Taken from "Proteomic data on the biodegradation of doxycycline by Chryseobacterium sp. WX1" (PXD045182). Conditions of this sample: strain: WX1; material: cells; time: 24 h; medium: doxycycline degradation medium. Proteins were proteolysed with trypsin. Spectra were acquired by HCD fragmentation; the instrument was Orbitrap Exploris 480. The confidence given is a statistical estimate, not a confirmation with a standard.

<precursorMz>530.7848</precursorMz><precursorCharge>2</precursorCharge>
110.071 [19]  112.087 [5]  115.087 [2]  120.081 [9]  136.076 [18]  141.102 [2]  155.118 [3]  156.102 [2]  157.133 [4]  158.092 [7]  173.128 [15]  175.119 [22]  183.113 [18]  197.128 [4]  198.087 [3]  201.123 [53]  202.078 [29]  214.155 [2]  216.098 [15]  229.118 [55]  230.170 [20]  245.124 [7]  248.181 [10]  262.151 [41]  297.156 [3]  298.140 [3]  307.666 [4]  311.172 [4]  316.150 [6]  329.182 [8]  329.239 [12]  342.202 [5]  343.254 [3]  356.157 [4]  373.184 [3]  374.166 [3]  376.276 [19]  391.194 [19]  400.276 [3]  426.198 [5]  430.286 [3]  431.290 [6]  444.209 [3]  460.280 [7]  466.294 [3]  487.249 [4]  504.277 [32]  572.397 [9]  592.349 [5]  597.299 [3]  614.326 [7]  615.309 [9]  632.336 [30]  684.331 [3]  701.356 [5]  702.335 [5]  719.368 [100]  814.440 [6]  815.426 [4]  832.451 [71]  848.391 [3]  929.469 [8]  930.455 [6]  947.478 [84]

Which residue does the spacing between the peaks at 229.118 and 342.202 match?
Here the gap is 113.084, a match for leucine or isoleucine (L/I) with its residue mass of 113.084.

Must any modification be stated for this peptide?
No, nothing to report.

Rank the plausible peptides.
IDLSQIESR, 99%

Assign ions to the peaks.
immonium R-NH3 (112.087), y1-NH3 (158.092), y1 (175.119), SQ-H2O internal (198.087), a2 (201.123), SQ internal (216.098), b2 (229.118), y2-NH3 (245.124), y2 (262.151), DLS-H2O internal (298.140), y5-H2O^2 (307.666), LSQ-H2O internal (311.172), DLS internal (316.150), LSQ internal (329.182), b3 (342.202), y3-H2O (373.184), y3-NH3 (374.166), y3 (391.194), DLSQ internal (444.209), y4-NH3 (487.249), y4 (504.277), y5-H2O (614.326), y5-NH3 (615.309), y5 (632.336), y6-H2O (701.356), y6-NH3 (702.335), y6 (719.368), y7-H2O (814.440), y7-NH3 (815.426), y7 (832.451), y8-H2O (929.469), y8-NH3 (930.455), y8 (947.478)

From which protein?
Translation initiation factor IF-2 (infB, A0A411DR33, Chryseobacterium indologenes), residues 157 to 165 (other genes whose proteins hold it: 1).

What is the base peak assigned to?
Peak m/z 719.368 -> y6: the last 6 residues (SQIESR), charge 1+.

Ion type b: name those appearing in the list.
b2 and b3.